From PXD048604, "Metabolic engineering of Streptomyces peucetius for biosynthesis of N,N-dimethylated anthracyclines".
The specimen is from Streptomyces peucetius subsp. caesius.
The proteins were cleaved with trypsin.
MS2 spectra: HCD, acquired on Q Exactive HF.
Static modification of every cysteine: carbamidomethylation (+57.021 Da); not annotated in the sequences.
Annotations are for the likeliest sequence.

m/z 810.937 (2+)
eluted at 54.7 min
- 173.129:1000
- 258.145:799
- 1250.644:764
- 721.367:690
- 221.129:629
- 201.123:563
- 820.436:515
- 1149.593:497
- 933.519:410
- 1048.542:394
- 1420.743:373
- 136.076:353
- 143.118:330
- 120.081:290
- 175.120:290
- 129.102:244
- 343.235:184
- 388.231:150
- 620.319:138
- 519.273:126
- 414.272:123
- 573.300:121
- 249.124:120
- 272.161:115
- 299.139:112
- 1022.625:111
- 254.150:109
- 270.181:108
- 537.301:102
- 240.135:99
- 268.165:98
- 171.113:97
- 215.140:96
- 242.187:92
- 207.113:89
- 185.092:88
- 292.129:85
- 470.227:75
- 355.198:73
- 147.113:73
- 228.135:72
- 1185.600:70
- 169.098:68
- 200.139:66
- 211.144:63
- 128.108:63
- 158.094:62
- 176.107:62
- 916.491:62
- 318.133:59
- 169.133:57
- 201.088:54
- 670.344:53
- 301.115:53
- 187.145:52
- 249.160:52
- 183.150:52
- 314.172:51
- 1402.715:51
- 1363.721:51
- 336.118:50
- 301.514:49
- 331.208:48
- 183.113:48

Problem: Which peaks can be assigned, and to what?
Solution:
| m/z | ion |
|---|---|
| 175.120 | y1 |
| 331.208 | y3 |
| 388.231 | y4 |
| 519.273 | y5 |
| 620.319 | y6 |
| 721.367 | y7 |
| 820.436 | y8 |
| 933.519 | y9 |
| 1048.542 | y10 |
| 1149.593 | y11 |
| 1250.644 | y12 |
| 1363.721 | y13 |
| 1420.743 | y14 |
| 201.123 | b2 |
| 258.145 | b3 |
| 158.094 | y1-NH3 |
| 916.491 | y9-NH3 |
| 183.113 | b2-H2O |
| 240.135 | b3-H2O |
| 670.344 | b7-H2O |
| 173.129 | a2 |
| 143.118 | int GL-CO |
| 171.113 | int GL |
| 187.145 | int LT-CO |
| 215.140 | int LT |
| 254.150 | int GLT-H2O |
| 270.181 | int VGL |
| 272.161 | int GLT |

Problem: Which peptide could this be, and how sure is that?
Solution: {"TVGLTTDLVTTMGGVR": "99%"}

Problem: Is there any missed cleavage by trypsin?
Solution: None present.

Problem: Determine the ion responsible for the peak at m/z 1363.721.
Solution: m/z 1363.721 is labelled y13, which refers to the last 13 residues (LTTDLVTTMGGVR), charge 1+.

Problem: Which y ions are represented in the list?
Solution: y1, y3, y4, y5, y6, y7, y8, y9, y10, y11, y12, y13 and y14.